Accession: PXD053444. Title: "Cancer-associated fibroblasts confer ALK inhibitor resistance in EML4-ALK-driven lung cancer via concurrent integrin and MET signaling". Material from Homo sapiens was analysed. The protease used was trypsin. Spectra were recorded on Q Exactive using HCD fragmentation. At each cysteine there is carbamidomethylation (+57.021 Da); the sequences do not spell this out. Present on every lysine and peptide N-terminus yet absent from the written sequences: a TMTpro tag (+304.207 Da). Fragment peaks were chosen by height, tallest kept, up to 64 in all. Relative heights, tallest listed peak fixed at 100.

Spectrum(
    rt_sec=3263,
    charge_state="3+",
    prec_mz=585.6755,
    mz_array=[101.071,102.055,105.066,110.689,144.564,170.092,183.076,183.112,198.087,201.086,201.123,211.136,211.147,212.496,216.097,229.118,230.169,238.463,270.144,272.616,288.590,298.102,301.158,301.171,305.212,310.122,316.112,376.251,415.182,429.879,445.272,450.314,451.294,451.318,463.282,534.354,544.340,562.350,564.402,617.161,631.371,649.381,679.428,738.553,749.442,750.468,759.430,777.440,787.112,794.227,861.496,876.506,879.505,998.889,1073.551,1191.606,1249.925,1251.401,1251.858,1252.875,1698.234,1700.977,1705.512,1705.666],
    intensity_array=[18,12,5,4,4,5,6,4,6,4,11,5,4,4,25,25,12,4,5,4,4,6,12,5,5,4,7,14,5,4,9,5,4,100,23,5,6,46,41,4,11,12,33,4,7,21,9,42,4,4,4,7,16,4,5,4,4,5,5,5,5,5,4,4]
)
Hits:
  ASVSQVEADLK (high)
Formula: C64[13C]14H133N15[15N]4O25
Precursor error: -1.4 ppm
Backbone bonds with an ion: 10 of 10
From protein: Cytoskeleton-associated protein 4 (CKAP4, Q07065)
Taxon: Homo sapiens
Precursor neutral mass: 1754.005 Da
Interpreted peaks:
- 101.07: immonium Q
- 102.06: immonium E
- 183.08: internal EA-H2O
- 198.09: internal SQ-H2O
- 201.09: internal EA
- 201.12: internal VE-CO
- 216.10: internal SQ
- 229.12: internal VE
- 298.10: internal EAD-H2O
- 305.21: cleaved tag
- 316.11: internal EAD
- 376.25: b1
- 415.18: internal VEAD
- 445.27: b2-H2O
- 451.32: y1
- 463.28: b2
- 534.35: a3
- 544.34: b3-H2O
- 562.35: b3
- 564.40: y2
- 631.37: b4-H2O
- 649.38: b4
- 679.43: y3
- 749.44: a5
- 750.47: y4
- 759.43: b5-H2O
- 777.44: b5
- 861.50: y5-H2O
- 876.51: b6
- 879.51: y5
- 1191.61: b9